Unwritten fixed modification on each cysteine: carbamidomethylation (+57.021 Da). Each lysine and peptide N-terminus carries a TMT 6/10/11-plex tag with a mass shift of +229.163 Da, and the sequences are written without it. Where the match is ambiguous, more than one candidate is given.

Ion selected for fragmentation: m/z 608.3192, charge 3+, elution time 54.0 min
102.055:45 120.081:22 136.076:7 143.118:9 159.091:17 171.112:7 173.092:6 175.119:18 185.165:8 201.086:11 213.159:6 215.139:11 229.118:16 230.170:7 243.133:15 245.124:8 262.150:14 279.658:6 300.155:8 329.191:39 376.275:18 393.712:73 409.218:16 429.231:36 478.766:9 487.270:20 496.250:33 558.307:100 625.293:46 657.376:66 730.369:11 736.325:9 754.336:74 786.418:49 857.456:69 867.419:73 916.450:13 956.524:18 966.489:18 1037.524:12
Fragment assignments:
| m/z | ion |
|---|---|
| 175.12 | y1 +R |
| 262.15 | y2 +S |
| 409.22 | y3 +F |
| 496.25 | y4 +S |
| 625.29 | y5 +E |
| 754.34 | y6 +E |
| 867.42 | y7 +L |
| 966.49 | y8 +V |
| 1037.52 | y9 +A |
| 487.27 | b3 +DAA |
| 558.31 | b4 +A |
| 657.38 | b5 +V |
| 786.42 | b6 +E |
| 857.46 | b7 +A |
| 956.52 | b8 +V |
| 245.12 | y2-17 |
| 736.33 | y6-18 |
| 143.12 | int AV-28 |
| 171.11 | int AV |
| 173.09 | int EA-28 |
| 185.17 | int VL-28 |
| 201.09 | int EA |
| 213.16 | int VL |
| 215.14 | int LE-28 |
| 229.12 | int VE |
| 243.13 | int LE |
| 300.16 | int AVE |
| 102.06 | E immonium |
| 120.08 | F immonium |
| 230.17 | whole tag |
Candidate peptides:
* DAAAVEAVLEESFSR (prob. 99%)
PTMs: only the fixed ones | Theoretical neutral mass: 1821.9311 Da | Precursor neutral mass: 1821.936 Da

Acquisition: Species of origin: Oceanidesulfovibrio marinus. Recorded for this sample: run type: fraction series; strain: CS1; material: cells. Proteolysis was carried out with trypsin. MS2 spectra: HCD, acquired on Q Exactive Plus.